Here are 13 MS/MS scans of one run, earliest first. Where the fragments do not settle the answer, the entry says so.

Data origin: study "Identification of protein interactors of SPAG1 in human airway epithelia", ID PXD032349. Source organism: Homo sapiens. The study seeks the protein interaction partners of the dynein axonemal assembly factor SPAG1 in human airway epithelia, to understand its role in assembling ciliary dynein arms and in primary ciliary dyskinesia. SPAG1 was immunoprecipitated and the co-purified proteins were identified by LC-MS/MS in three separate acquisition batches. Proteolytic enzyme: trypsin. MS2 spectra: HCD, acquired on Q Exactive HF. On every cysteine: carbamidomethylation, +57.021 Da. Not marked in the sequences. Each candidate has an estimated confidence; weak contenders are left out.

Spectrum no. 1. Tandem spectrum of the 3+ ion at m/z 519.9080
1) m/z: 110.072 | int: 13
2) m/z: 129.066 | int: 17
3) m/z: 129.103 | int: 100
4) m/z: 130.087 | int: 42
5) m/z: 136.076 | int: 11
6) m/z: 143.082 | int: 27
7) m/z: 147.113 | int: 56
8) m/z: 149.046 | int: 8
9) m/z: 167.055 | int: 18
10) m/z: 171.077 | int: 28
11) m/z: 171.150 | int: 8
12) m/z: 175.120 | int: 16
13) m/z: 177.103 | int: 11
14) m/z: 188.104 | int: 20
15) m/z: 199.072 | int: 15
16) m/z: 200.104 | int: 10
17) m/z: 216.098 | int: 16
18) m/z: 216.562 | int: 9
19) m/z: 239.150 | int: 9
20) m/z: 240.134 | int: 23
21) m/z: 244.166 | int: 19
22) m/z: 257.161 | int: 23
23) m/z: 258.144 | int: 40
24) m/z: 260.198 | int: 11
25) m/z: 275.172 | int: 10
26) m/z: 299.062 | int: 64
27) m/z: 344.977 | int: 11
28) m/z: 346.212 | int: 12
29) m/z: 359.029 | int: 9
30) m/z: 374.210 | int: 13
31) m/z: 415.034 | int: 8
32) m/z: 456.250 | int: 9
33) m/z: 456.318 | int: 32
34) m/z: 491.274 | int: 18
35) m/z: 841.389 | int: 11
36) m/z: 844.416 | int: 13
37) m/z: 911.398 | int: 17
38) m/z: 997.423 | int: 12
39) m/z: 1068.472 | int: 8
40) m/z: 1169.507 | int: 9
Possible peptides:
1. QDPEQDAAAAAESVR (prob. 0.60)
Fragment ions:
| m/z | ion |
|---|---|
| 257.161 | y2-NH3 |
| 216.098 | a2 |
| 175.120 | y1 |
| 997.423 | b10 |
| 1068.472 | b11 |

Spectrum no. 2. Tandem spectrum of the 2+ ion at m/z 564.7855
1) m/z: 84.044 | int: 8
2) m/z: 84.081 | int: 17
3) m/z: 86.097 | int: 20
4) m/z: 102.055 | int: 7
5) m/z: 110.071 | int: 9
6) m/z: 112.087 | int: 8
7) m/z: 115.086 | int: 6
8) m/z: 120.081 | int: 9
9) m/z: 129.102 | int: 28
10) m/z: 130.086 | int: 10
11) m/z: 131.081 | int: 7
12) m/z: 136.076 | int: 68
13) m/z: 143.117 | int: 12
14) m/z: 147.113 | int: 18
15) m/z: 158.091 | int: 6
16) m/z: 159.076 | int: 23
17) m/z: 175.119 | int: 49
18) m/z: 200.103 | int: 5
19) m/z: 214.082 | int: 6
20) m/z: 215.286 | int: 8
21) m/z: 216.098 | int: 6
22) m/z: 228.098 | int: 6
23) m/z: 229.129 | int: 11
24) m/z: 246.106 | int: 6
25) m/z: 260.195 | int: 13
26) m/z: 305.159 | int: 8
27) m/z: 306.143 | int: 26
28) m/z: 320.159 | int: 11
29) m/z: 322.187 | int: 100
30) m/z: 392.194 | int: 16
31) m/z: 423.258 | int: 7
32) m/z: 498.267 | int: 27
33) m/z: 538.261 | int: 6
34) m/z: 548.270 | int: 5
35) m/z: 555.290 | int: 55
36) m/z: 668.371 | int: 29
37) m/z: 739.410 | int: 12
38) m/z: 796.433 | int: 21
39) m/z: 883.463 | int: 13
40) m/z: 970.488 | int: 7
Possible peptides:
1. TGSSGALGPPER (prob. 0.99)
Theoretical neutral mass: 1127.5571 Da | Matched intensity: 45% | Bond coverage: 8 of 11
Fragment ions:
| m/z | ion |
|---|---|
| 555.290 | y5 |
| 175.119 | y1 |
| 668.371 | y6 |
| 498.267 | y4 |
| 159.076 | b2 |
| 796.433 | y8 |
| 86.097 | Imm-L/I |
| 883.463 | y9 |
| 739.410 | y7 |
| 112.087 | Imm-R-NH3 |
| 84.044 | Imm-E-H2O |
| 970.488 | y10 |
| 131.081 | a2 |
| 102.055 | Imm-E |
| 228.098 | b3-H2O |
| 158.091 | y1-NH3 |
| 216.098 | int(SGA) |
| 538.261 | y5-NH3 |
| 246.106 | b3 |

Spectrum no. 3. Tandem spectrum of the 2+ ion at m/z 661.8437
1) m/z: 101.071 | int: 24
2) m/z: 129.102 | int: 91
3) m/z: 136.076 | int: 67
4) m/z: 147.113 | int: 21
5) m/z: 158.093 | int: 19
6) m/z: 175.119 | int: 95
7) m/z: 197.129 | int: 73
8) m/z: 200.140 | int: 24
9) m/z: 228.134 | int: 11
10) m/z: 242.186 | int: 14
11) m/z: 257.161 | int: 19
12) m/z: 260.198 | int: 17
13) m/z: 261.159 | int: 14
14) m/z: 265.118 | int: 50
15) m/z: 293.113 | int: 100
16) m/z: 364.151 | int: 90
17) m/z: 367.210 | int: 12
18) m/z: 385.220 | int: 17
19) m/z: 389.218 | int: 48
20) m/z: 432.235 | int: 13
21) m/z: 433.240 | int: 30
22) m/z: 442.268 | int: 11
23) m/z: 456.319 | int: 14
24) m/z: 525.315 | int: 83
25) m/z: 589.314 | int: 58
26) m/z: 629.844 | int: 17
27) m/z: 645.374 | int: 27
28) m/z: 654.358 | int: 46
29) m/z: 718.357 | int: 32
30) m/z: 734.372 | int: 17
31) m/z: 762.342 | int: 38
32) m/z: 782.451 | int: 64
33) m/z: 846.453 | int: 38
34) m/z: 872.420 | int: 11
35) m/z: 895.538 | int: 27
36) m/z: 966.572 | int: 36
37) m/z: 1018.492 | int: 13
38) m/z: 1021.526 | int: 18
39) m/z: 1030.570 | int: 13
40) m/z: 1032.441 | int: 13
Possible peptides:
1. YEALKEPM[+15.9949]VAR (prob. 0.99)
Theoretical neutral mass: 1321.6700 Da | Matched intensity: 62% | Bond coverage: 6 of 10
Fragment ions:
| m/z | ion |
|---|---|
| 293.113 | b2 |
| 175.119 | y1 |
| 364.151 | b3 |
| 525.315 | y5-CH4SO |
| 136.076 | Imm-Y |
| 782.451 | y7-CH4SO |
| 589.314 | y5 |
| 265.118 | a2 |
| 654.358 | y6-CH4SO |
| 846.453 | y7 |
| 966.572 | y9-CH4SO |
| 718.357 | y6 |
| 895.538 | y8-CH4SO |
| 158.093 | y1-NH3 |
| 629.844 | precursor-CH4SO^2 |
| 734.372 | b6 |
| 242.186 | int(LK) |
| 1030.570 | y9 |
| 442.268 | int(EALK) |

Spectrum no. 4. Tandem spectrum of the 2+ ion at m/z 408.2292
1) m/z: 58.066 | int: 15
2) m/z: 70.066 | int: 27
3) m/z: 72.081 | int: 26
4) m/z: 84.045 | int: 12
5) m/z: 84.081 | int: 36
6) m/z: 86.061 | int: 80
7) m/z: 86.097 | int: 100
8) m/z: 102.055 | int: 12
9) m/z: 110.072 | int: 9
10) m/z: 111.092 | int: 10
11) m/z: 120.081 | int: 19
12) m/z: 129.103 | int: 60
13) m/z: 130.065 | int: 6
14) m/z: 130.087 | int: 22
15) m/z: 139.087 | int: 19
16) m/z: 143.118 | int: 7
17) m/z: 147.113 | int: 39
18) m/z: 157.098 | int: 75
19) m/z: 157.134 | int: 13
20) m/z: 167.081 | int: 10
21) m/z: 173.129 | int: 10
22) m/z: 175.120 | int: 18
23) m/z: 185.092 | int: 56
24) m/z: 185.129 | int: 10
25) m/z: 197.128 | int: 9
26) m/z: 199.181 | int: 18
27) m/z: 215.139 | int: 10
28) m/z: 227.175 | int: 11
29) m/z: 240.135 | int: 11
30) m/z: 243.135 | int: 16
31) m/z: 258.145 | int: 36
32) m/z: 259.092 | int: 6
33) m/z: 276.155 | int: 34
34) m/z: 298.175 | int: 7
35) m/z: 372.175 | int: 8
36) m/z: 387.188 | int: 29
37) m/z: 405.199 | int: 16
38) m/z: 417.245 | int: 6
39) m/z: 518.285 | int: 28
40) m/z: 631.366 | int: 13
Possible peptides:
1. SPILEEK (prob. 0.99)
Theoretical neutral mass: 814.4436 Da | Matched intensity: 72% | Bond coverage: 5 of 6
Fragment ions:
| m/z | ion |
|---|---|
| 86.097 | Imm-L/I |
| 157.098 | a2 |
| 129.103 | y1-H2O |
| 185.092 | b2 |
| 147.113 | y1 |
| 258.145 | y2-H2O |
| 84.081 | Imm-K-NH3 |
| 276.155 | y2 |
| 387.188 | y3-H2O |
| 518.285 | y4 |
| 70.066 | Imm-P |
| 130.087 | y1-NH3 |
| 199.181 | int(IL-CO) |
| 243.135 | int(LE) |
| 405.199 | y3 |
| 631.366 | y5 |
| 84.045 | Imm-E-H2O |
| 102.055 | Imm-E |
| 227.175 | int(IL) |
| 215.139 | int(LE-CO) |
| 167.081 | b2-H2O |
| 372.175 | int(LEE) |
| 298.175 | b3 |
| 259.092 | int(EE) |

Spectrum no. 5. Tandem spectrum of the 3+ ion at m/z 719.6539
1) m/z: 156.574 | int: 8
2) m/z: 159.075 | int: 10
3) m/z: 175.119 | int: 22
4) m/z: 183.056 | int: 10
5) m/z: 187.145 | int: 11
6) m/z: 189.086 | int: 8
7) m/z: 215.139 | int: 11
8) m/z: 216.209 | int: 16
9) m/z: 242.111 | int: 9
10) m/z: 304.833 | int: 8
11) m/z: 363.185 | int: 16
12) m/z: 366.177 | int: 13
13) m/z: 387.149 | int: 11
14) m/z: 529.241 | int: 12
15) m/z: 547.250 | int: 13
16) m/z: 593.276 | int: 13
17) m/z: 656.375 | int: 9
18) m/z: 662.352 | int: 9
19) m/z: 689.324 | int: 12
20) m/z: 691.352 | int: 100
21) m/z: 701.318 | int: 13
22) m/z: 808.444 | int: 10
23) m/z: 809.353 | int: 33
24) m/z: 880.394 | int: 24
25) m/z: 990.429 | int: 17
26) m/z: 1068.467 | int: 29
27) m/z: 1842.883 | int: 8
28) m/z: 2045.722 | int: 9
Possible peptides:
1. TGGPAYGPSSDVSTASETESEK (prob. 0.90)
Theoretical neutral mass: 2155.9393 Da | Matched intensity: 47% | Bond coverage: 9 of 21
Fragment ions:
| m/z | ion |
|---|---|
| 809.353 | y7 |
| 1068.467 | y10 |
| 880.394 | y8 |
| 990.429 | b11 |
| 363.185 | y3 |
| 366.177 | b5-H2O |
| 593.276 | y5 |
| 547.250 | b6 |
| 701.318 | b8 |
| 529.241 | b6-H2O |
| 387.149 | int(PSSD) |
| 159.075 | b2 |
| 242.111 | int(GPS) |
| 189.086 | int(ST) |

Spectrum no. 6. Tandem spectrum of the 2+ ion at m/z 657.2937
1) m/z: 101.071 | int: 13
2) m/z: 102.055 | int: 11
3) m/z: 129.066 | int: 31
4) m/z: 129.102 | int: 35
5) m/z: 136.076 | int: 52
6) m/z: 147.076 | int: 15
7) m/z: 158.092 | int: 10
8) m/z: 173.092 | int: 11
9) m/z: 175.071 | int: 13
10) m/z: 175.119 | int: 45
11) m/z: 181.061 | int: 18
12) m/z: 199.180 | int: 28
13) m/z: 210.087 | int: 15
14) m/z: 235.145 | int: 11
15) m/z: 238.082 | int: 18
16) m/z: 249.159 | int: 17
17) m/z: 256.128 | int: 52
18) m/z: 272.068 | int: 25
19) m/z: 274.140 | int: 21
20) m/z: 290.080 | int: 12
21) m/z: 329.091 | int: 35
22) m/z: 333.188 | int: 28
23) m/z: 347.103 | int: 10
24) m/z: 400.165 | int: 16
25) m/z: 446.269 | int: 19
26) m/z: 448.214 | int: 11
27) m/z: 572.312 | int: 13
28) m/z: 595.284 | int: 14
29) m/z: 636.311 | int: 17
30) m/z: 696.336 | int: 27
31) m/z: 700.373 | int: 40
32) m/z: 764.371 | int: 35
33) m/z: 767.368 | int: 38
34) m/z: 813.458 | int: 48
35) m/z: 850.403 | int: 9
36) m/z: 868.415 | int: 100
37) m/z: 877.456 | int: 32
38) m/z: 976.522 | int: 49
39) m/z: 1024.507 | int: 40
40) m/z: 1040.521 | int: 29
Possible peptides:
1. ECGVTATFDASR (prob. 0.99)
Theoretical neutral mass: 1312.5718 Da | Matched intensity: 46% | Bond coverage: 9 of 11
Fragment ions:
| m/z | ion |
|---|---|
| 868.415 | y8 |
| 256.128 | int(TAT-H2O) |
| 175.119 | y1 |
| 1024.507 | y10 |
| 767.368 | y7 |
| 329.091 | b3-H2O |
| 333.188 | y3 |
| 696.336 | y6 |
| 272.068 | b2-H2O |
| 274.140 | int(TAT) |
| 595.284 | y5 |
| 290.080 | b2 |
| 448.214 | y4 |
| 102.055 | a1 |
| 347.103 | b3 |
| 158.092 | y1-NH3 |
| 850.403 | y8-H2O |

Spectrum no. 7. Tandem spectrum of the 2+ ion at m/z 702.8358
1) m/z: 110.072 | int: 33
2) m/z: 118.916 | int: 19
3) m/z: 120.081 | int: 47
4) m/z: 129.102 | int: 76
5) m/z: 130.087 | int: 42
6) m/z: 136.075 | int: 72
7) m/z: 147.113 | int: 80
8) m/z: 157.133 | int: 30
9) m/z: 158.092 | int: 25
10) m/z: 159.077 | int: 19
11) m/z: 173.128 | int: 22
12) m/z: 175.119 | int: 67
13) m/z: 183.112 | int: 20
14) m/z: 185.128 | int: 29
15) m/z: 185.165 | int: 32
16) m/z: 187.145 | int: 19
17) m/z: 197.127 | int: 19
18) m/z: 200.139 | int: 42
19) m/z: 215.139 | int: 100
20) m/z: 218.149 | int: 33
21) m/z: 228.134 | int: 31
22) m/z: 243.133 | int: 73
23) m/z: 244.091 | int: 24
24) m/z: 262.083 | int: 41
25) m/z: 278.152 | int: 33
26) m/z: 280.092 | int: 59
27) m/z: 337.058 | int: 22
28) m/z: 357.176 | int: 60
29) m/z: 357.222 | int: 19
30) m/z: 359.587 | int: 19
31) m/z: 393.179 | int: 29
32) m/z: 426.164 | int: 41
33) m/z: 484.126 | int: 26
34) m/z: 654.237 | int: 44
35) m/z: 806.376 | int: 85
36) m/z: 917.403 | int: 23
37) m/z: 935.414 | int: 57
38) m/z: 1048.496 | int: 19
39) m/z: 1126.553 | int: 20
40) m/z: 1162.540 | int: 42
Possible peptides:
1. IENLEGCEELAK (prob. 0.99)
Theoretical neutral mass: 1403.6602 Da | Matched intensity: 46% | Bond coverage: 6 of 11
Fragment ions:
| m/z | ion |
|---|---|
| 215.139 | a2 |
| 806.376 | y7 |
| 147.113 | y1 |
| 129.102 | y1-H2O |
| 243.133 | b2 |
| 357.176 | b3 |
| 935.414 | y8 |
| 130.087 | y1-NH3 |
| 1162.540 | y10 |
| 200.139 | y2-H2O |
| 218.149 | y2 |
| 917.403 | y8-H2O |
| 1048.496 | y9 |

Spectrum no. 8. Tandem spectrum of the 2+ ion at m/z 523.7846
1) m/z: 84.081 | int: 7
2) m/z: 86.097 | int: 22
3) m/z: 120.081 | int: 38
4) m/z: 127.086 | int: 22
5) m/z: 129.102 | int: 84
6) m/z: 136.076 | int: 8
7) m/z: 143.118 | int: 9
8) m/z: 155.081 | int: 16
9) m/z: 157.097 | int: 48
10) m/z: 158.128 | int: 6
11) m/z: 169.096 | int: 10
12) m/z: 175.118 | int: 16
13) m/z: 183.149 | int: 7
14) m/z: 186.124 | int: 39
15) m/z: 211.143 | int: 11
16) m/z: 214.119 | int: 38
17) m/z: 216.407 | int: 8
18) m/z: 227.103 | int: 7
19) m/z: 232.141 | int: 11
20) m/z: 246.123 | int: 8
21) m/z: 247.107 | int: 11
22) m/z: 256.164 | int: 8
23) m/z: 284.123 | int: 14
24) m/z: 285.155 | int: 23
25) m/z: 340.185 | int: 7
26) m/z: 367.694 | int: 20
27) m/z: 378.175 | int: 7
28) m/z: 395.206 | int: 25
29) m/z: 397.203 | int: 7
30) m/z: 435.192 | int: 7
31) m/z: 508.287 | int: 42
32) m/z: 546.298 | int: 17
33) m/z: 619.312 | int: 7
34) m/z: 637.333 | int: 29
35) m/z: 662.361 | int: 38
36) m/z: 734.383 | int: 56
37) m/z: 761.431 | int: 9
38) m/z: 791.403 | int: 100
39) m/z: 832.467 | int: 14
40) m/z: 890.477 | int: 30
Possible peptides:
1. GVVGPELYGR (prob. 0.99)
Theoretical neutral mass: 1045.5556 Da | Matched intensity: 65% | Bond coverage: 8 of 9
Fragment ions:
| m/z | ion |
|---|---|
| 791.403 | y7 |
| 129.102 | a2 |
| 734.383 | y6 |
| 157.097 | b2 |
| 508.287 | y4 |
| 890.477 | y8 |
| 637.333 | y5 |
| 395.206 | y3 |
| 86.097 | Imm-L/I |
| 127.086 | int(GP-CO) |
| 367.694 | y6^2 |
| 155.081 | int(GP) |
| 175.118 | y1 |
| 284.123 | int(GPE) |
| 232.141 | y2 |
| 136.076 | Imm-Y |
| 256.164 | b3 |
| 378.175 | y3-NH3 |
| 227.103 | int(PE) |
| 340.185 | int(PEL) |
| 619.312 | y5-H2O |

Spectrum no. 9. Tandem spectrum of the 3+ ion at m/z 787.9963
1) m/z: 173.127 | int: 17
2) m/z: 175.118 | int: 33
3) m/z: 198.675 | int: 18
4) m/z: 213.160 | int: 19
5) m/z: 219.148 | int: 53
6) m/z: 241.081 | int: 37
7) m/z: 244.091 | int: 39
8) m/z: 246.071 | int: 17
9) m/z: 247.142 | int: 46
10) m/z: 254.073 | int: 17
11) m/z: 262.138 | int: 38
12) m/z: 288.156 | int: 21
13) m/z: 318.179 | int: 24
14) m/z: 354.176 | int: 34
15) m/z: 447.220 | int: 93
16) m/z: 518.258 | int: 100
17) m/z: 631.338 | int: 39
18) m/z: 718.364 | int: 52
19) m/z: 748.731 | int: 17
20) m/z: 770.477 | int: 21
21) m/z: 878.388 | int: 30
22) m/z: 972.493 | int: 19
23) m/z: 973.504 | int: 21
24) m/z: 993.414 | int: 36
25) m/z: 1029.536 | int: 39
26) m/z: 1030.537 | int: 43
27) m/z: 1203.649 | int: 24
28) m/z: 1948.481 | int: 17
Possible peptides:
1. FVAYNEEEEEEDCSLAGQDK (prob. 0.90)
Theoretical neutral mass: 2360.9591 Da | Matched intensity: 57% | Bond coverage: 9 of 19
Fragment ions:
| m/z | ion |
|---|---|
| 518.258 | y5 |
| 447.220 | y4 |
| 219.148 | a2 |
| 718.364 | y7 |
| 247.142 | b2 |
| 244.091 | int(NE) |
| 631.338 | y6 |
| 262.138 | y2 |
| 993.414 | y9 |
| 878.388 | y8 |
| 318.179 | b3 |

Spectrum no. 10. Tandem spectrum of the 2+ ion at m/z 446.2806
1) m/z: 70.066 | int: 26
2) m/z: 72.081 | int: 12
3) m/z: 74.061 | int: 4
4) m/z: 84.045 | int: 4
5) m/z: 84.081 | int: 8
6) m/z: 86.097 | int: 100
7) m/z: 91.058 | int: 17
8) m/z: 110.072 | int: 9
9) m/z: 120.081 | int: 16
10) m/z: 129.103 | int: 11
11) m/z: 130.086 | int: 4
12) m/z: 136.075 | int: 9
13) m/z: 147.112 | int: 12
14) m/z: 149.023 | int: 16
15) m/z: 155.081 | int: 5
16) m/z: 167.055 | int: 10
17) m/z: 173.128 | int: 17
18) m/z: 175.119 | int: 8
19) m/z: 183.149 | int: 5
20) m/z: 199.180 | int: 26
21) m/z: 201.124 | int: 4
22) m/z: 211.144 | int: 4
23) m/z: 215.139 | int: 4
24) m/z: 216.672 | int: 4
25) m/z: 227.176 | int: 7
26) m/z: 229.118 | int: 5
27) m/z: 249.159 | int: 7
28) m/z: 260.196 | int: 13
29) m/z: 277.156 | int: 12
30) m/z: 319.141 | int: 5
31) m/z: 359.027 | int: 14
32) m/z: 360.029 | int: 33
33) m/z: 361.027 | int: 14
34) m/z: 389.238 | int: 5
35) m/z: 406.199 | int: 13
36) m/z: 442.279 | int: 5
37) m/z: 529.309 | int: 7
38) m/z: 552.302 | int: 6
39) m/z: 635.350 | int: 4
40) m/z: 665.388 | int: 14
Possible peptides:
1. IILYELK (prob. 0.99)
Theoretical neutral mass: 890.5477 Da | Matched intensity: 47% | Bond coverage: 5 of 6
Fragment ions:
| m/z | ion |
|---|---|
| 86.097 | Imm-L/I |
| 199.180 | a2 |
| 665.388 | y5 |
| 406.199 | int(LYE) |
| 260.196 | y2 |
| 147.112 | y1 |
| 129.103 | y1-H2O |
| 136.075 | Imm-Y |
| 84.081 | Imm-K-NH3 |
| 227.176 | b2 |
| 552.302 | y4 |
| 389.238 | y3 |
| 130.086 | y1-NH3 |
| 84.045 | Imm-E-H2O |

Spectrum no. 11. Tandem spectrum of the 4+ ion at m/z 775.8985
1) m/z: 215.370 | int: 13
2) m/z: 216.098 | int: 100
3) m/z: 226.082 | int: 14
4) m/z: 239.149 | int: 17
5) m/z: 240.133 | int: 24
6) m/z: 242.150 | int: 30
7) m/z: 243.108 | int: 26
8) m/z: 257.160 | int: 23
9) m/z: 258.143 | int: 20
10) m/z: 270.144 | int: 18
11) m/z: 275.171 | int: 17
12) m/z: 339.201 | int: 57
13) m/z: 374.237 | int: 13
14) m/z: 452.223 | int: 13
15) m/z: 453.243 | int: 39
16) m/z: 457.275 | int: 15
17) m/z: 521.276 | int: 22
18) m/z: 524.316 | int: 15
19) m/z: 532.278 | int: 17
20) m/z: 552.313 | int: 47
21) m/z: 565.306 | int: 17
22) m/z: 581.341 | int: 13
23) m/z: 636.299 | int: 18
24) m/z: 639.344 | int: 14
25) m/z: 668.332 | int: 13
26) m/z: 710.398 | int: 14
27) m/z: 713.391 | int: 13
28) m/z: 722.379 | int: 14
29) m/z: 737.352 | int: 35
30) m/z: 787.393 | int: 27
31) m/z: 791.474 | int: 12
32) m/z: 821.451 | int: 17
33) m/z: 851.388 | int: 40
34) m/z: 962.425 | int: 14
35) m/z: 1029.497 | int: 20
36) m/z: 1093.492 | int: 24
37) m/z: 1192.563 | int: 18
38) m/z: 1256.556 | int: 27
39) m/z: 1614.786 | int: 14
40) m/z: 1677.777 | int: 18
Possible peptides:
1. SQPLQNVSTVLQKPNPLYNQNTDM[+15.9949]VQK (prob. 0.90)
Theoretical neutral mass: 3099.5659 Da | Matched intensity: 67% | Bond coverage: 11 of 26
Fragment ions:
| m/z | ion |
|---|---|
| 216.098 | b2 |
| 339.201 | int(QPL) |
| 552.313 | int(PLQNV) |
| 851.388 | y7 |
| 453.243 | int(PLQN) |
| 737.352 | y6 |
| 1256.556 | y10 |
| 787.393 | y7-CH4SO |
| 1093.492 | y9 |
| 257.160 | y2-H2O |
| 521.276 | y4 |
| 258.143 | y2-NH3 |
| 1029.497 | y9-CH4SO |
| 636.299 | y5 |
| 1192.563 | y10-CH4SO |
| 1677.777 | y14 |
| 275.171 | y2 |
| 457.275 | y4-CH4SO |
| 962.425 | y8-NH3 |
| 639.344 | int(PLQNVS) |
| 668.332 | b6 |
| 374.237 | y3 |

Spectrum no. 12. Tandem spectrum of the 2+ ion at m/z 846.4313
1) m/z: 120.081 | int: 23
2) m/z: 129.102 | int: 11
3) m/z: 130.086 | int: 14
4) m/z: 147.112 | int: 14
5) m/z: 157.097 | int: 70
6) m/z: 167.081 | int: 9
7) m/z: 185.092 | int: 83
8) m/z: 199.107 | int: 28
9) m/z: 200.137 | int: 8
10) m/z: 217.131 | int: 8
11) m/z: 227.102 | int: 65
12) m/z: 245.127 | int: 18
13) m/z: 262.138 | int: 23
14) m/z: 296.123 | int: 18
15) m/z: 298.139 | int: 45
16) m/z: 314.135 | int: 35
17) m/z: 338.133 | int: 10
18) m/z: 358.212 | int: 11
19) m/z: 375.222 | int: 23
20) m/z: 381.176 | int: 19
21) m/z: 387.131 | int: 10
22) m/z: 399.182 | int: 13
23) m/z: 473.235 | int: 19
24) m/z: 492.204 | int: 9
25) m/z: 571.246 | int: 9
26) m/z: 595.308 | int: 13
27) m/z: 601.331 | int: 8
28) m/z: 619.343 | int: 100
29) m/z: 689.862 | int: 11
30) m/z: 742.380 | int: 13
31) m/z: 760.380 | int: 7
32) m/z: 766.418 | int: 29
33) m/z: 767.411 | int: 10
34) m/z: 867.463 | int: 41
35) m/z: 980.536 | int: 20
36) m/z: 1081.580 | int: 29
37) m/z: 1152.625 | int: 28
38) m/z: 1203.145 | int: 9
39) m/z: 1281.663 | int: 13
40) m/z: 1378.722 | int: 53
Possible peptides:
1. SPEPEATLTFPFLDK (prob. 0.99)
Theoretical neutral mass: 1690.8454 Da | Matched intensity: 87% | Bond coverage: 12 of 14
Fragment ions:
| m/z | ion |
|---|---|
| 619.343 | y5 |
| 185.092 | b2 |
| 157.097 | a2 |
| 227.102 | int(PE) |
| 1378.722 | y12 |
| 298.139 | int(PEA) |
| 867.463 | y7 |
| 314.135 | b3 |
| 1081.580 | y9 |
| 766.418 | y6 |
| 199.107 | int(PE-CO) |
| 1152.625 | y10 |
| 262.138 | y2 |
| 375.222 | y3 |
| 120.081 | Imm-F |
| 980.536 | y8 |
| 473.235 | int(PFLD) |
| 296.123 | b3-H2O |
| 245.127 | int(FP) |
| 147.112 | y1 |
| 130.086 | y1-NH3 |
| 1281.663 | y11 |
| 358.212 | int(PFL) |
| 129.102 | y1-H2O |
| 689.862 | y12^2 |
| 167.081 | b2-H2O |
| 601.331 | y5-H2O |
| 217.131 | int(FP-CO) |

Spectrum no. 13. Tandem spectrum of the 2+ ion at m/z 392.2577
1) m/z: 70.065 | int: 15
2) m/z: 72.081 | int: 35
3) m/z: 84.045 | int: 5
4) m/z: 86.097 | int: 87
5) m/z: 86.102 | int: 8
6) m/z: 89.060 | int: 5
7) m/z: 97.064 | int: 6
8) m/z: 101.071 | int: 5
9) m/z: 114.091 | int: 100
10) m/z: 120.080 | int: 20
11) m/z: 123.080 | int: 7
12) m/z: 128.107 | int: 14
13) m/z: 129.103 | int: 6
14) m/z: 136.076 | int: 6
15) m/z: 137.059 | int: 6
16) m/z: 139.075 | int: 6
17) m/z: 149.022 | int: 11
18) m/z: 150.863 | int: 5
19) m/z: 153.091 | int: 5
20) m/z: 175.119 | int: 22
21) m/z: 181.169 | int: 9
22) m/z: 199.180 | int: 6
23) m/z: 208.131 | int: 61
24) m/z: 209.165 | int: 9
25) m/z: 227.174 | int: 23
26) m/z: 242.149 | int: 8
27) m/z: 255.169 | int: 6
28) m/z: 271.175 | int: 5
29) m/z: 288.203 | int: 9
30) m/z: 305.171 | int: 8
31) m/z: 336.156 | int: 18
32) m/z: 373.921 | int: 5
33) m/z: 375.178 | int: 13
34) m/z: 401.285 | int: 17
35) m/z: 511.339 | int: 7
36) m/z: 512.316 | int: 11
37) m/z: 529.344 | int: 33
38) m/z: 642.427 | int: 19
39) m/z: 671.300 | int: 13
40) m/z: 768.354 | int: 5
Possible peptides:
1. [+42.0106]-VLAGLIR (prob. 0.50)
2. [+42.0106]-VLAGILR (prob. 0.50)
I/L variants: identical fragment masses.
Fragment ions under the best match:
| m/z | ion |
|---|---|
| 114.091 | a1 |
| 86.097 | Imm-L/I |
| 72.081 | Imm-V |
| 529.344 | y5 |
| 227.174 | a2 |
| 175.119 | y1 |
| 642.427 | y6 |
| 401.285 | y3 |
| 512.316 | y5-NH3 |
| 288.203 | y2 |
| 242.149 | int(LAG) |
| 255.169 | b2 |
| 271.175 | y2-NH3 |